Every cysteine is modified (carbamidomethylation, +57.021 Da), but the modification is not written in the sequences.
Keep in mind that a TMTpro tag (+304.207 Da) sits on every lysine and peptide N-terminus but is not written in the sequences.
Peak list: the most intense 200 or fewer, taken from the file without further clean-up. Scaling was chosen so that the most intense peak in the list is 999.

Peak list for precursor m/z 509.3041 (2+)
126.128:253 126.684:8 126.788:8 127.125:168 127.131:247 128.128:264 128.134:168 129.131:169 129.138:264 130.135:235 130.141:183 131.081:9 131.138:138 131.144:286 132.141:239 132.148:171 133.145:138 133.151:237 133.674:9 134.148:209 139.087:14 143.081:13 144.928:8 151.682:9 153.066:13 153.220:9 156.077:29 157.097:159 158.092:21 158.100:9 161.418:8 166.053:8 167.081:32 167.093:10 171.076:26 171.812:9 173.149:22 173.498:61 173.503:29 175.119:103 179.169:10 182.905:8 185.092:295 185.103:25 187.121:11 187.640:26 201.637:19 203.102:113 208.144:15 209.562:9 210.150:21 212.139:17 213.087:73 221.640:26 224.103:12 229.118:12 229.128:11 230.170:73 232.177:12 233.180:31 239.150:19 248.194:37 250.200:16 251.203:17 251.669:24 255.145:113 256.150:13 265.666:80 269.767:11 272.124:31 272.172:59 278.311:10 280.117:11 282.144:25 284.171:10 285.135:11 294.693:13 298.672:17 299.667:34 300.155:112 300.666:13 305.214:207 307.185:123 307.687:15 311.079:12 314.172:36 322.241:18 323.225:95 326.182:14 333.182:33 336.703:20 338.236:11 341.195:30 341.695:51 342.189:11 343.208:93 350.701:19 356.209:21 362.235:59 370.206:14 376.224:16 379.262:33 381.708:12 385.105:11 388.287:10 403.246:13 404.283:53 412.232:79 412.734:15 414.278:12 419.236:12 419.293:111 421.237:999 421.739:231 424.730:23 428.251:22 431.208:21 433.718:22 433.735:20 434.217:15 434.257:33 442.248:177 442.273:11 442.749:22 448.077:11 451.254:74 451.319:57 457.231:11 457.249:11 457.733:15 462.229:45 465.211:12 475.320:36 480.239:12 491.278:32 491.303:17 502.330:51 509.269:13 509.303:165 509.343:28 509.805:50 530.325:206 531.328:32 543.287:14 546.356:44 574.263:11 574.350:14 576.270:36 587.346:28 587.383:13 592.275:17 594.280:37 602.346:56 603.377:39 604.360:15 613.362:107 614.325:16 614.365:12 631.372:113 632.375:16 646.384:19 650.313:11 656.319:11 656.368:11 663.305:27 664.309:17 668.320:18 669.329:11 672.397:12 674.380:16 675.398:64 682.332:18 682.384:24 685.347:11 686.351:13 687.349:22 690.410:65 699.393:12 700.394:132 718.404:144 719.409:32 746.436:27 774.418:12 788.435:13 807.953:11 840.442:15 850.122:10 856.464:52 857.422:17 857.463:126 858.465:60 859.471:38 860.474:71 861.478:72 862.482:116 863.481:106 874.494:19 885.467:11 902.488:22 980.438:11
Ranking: {"VAAEAPR": "90%"}
Modifications: only the fixed ones
Formula: C38[13C]7H77N11[15N]2O13
Calculated mass: 1016.5939 Da
Mass error: -0.3 ppm
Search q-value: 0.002
Taxon: Rattus norvegicus
Order taken from the database: none
Marked peaks:
131.144 tag reporter
128.128 tag reporter
129.138 tag reporter
126.128 tag reporter
127.131 tag reporter
132.141 tag reporter
133.151 tag reporter
130.135 tag reporter
134.148 tag reporter
305.214 cleaved tag
130.141 tag reporter
132.148 tag reporter
129.131 tag reporter
128.134 tag reporter
127.125 tag reporter
509.303 precursor++
131.138 tag reporter
133.145 tag reporter
255.145 y2-NH3
175.119 y1
343.208 y3
675.398 b4
272.172 y2
404.283 b1
509.805 precursor++ 13C
546.356 b3
475.320 b2
746.436 b5
158.092 y1-NH3
614.325 y6
543.287 y5
326.182 y3-NH3
256.150 y2-NH3 13C

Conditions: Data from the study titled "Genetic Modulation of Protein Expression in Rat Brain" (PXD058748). The biological material was derived from Rattus norvegicus. The sample: material: whole brain. Enzyme: trypsin. The fragmentation method was HCD, and the measurements were made on Orbitrap Fusion.